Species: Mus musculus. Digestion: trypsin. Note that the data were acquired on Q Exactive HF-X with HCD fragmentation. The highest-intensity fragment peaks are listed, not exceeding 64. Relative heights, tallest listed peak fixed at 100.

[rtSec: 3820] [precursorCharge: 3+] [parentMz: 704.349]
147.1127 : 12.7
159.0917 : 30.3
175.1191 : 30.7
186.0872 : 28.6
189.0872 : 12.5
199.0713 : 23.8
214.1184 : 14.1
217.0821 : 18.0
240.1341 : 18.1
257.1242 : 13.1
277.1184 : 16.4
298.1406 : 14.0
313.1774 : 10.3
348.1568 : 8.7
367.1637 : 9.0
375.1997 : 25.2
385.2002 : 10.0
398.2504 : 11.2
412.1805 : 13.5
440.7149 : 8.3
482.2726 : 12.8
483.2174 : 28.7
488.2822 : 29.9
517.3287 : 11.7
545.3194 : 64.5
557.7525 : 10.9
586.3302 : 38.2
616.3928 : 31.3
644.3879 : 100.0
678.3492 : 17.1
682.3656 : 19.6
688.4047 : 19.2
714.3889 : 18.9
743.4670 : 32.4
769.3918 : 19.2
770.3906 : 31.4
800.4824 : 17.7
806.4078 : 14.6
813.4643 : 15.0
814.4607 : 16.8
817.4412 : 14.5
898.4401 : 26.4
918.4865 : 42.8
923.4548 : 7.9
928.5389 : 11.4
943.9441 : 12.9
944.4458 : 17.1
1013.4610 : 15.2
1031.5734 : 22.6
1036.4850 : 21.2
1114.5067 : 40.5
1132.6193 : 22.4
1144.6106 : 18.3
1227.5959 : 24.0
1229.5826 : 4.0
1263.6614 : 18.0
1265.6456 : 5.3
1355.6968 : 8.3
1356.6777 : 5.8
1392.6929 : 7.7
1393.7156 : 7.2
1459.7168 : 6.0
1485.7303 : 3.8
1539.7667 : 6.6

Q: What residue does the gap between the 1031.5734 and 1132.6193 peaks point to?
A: The match is threonine (T): gap 101.0459, residue mass 101.0477.

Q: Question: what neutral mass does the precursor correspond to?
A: 2110.025 Da, found by subtracting 1.00728 from the m/z and multiplying the difference by 3.

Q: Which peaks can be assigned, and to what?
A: 147.1127 y1, 189.0872 a2, 199.0713 b2-H2O, 217.0821 b2, 257.1242 int NAA, 298.1406 b3-H2O, 348.1568 int AFE, 412.1805 b4-H2O, 483.2174 b5-H2O, 517.3287 y4, 688.4047 y6, 770.3906 y13 2+, 817.4412 y7, 898.4401 y16 2+, 918.4865 y8, 1031.5734 y9, 1132.6193 y10, 1263.6614 y11, 1392.6929 y12, 1539.7667 y13

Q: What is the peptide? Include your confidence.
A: ESVNAAFEMTLTEGNKLEK
Chance of being right: 99%

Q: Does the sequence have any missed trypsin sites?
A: Missed cleavage count: 1; located after K16.

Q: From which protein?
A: Enoyl-CoA hydratase, mitochondrial (Echs1, Q8BH95), residues 242 to 260.